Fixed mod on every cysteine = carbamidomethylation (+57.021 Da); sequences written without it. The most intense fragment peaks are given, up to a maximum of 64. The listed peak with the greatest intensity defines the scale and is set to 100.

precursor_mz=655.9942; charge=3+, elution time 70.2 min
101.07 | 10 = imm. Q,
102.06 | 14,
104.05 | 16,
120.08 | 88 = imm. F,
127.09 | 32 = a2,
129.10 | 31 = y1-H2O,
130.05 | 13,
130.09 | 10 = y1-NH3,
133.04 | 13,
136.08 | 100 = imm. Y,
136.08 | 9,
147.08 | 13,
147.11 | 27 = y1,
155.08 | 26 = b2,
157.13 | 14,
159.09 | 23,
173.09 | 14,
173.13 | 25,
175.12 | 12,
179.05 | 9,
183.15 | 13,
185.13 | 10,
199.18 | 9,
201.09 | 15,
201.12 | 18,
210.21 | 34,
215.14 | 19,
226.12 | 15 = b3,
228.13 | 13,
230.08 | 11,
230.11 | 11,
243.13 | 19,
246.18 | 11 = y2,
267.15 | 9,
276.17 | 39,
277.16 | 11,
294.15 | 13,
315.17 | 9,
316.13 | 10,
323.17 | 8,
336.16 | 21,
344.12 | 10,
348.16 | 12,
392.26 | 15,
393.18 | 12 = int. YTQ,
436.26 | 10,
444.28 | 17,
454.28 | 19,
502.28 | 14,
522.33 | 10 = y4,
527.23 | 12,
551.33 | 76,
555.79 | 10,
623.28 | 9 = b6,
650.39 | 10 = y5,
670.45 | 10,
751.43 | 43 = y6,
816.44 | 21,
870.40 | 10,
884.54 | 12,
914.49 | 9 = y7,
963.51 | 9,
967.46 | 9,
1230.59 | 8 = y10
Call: GPASFYLDNSYTQYLVK, probability 99%
Monoisotopic mass: 1964.9520 Da
Precursor error: +4.5 ppm
Protein: Protocadherin-like protein (LOC116305383, A0A6P8IZC5)
Neutral mass: 1964.961 Da
Residues whose order the peaks leave open: G1-P2, S4-Y6, D8-S10, Y14-L15

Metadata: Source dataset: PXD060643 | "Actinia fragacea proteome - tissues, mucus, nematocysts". The sample derives from Actinia fragacea. Recorded for this sample: extract: SDT buffer protein extract, trypsin digest. The enzyme used for digestion was trypsin. Instrument: Q Exactive HF (fragmentation by HCD).